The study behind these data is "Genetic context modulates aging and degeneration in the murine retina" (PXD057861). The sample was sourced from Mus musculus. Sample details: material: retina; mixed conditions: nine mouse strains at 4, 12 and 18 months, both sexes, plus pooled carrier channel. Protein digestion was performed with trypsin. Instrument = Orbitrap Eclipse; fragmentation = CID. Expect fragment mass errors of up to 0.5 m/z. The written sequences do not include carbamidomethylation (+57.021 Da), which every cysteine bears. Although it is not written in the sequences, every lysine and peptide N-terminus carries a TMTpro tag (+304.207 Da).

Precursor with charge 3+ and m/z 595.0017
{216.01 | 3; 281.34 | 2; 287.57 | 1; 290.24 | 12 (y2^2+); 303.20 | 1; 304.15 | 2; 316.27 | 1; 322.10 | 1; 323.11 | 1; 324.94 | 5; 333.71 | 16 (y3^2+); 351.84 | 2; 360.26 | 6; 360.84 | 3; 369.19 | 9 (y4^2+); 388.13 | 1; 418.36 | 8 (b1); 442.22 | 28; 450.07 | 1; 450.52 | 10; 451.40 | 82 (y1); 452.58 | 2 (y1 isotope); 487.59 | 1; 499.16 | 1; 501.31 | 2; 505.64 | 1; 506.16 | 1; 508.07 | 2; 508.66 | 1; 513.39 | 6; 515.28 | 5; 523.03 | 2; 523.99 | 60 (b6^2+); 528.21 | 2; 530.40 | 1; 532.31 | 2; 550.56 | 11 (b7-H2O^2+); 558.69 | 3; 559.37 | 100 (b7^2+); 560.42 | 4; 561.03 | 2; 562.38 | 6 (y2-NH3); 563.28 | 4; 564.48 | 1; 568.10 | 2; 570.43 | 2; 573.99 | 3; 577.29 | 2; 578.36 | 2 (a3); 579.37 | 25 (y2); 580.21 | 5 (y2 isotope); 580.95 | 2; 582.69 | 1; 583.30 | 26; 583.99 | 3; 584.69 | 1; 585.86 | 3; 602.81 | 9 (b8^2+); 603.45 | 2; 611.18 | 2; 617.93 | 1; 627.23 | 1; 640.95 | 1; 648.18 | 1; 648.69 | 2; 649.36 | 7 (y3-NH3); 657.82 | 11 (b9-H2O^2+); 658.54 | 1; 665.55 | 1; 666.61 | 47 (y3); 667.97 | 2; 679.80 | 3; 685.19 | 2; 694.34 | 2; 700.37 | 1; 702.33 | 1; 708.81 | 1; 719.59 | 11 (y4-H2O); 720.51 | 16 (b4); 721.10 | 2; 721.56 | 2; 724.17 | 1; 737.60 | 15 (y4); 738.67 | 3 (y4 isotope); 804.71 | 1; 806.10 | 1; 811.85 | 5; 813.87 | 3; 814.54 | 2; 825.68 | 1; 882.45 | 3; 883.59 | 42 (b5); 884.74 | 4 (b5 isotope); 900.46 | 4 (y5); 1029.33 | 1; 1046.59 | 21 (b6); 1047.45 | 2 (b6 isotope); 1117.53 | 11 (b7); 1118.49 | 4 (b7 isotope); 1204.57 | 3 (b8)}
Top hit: ISTNYYASQK (secure)
PTMs: only the fixed ones
Monoisotopic mass: 1781.9809 Da
Precursor error: +1.3 ppm
Share of listed intensity explained: 73%
Cleavages seen: 7 of 9
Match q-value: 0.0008
Protein match: Endoplasmin (Hsp90b1, P08113)
Residues: 673-682
Order taken from the database: S2-N4